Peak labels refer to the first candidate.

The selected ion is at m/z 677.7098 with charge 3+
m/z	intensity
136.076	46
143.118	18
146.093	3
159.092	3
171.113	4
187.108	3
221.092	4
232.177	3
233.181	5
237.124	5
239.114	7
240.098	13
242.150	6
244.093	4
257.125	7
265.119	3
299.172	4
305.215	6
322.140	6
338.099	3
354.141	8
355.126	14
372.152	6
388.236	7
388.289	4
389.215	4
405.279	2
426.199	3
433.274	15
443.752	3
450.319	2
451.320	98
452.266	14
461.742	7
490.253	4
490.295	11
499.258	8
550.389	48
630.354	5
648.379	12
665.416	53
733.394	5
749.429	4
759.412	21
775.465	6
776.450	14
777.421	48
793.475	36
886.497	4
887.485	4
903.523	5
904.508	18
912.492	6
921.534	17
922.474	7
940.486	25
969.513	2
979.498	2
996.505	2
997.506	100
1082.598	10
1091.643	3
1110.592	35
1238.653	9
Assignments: y1 = 451.320, y2 = 550.389, y3 = 665.416, y4 = 793.475, y5 = 921.534, y7 = 1091.643, b1 = 433.274, b2 = 490.295, b4 = 777.421, b5 = 940.486, b6 = 997.506, b7 = 1110.592, b8 = 1238.653, y4-H2O = 775.465, y4-NH3 = 776.450, y4-H2O++ = 388.236, y5-H2O = 903.523, y5-NH3 = 904.508, y5-H2O++ = 452.266, b4-H2O = 759.412, b5-H2O = 922.474, b6-H2O = 979.498, a1 = 405.279, a3 = 648.379, a4 = 749.429, a5 = 912.492, a6 = 969.513, a7 = 1082.598, int GI-CO = 143.118, int GI = 171.113, int YG = 221.092, int TY-CO = 237.124, int IQ = 242.150, int QD = 244.093, int QQ = 257.125, int TY = 265.119, int GIQ = 299.172, int TYG = 322.140, int QQD = 372.152, imm(Y) = 136.076, imm(W) = 159.092, whole tag = 305.215
Matches:
1) (tmtpro)-QGWTYGIQQDVK(tmtpro)	secure
Formula: C80[13C]14H145N19[15N]4O26; Error: -0.3 ppm; Matched intensity: 87%; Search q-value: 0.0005; Neutral mass: 2030.108 Da

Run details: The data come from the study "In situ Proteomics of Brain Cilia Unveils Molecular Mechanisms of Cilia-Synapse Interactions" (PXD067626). The sample was taken from Mus musculus. Sample details: extract: streptavidin-enriched biotinylated proteins; fraction: fraction 8. The enzyme used for digestion was trypsin. The method of fragmentation was HCD.